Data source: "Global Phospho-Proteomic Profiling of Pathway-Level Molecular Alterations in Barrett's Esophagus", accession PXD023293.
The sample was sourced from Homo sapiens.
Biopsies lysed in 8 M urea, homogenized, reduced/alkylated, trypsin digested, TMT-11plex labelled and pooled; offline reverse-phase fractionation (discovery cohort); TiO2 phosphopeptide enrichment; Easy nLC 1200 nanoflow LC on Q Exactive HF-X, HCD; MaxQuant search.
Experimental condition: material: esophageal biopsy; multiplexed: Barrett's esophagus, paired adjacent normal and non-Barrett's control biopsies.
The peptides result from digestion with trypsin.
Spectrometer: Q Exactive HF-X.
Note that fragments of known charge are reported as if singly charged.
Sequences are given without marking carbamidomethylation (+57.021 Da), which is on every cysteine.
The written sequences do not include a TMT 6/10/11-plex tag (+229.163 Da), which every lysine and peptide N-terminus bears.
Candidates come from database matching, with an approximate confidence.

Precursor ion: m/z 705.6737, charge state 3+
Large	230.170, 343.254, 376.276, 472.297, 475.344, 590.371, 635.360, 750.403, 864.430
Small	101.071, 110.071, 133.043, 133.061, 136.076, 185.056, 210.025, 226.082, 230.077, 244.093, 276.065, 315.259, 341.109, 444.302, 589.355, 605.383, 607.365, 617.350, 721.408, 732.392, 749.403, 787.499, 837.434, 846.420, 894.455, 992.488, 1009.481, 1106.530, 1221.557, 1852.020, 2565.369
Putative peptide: IEYNDQNDGSCDVK - near certain, 99%
Formula: C82[13C]8H141N21[15N]2O33S; Share of listed intensity explained: 90%; Cleavages seen: 13 of 13; Protein's organism: Homo sapiens; Precursor neutral mass: 2113.999 Da; Residues the ladder does not order: none
Interpreted peaks: {"101.071": "imm. Q", "133.043": "imm. C(cam)", "136.076": "imm. Y", "230.077": "int(ND)", "230.170": "intact tag", "244.093": "int(DQ)", "276.065": "int(CD)", "315.259": "a1", "343.254": "b1", "376.276": "y1", "444.302": "a2", "472.297": "b2", "475.344": "y2", "590.371": "y3", "607.365": "a3", "617.350": "b3-H2O", "635.360": "b3", "721.408": "a4", "732.392": "y4-H2O", "749.403": "b4", "750.403": "y4", "837.434": "y5", "846.420": "b5-H2O", "864.430": "b5", "894.455": "y6", "992.488": "b6", "1009.481": "y7", "1106.530": "b7", "1221.557": "b8"}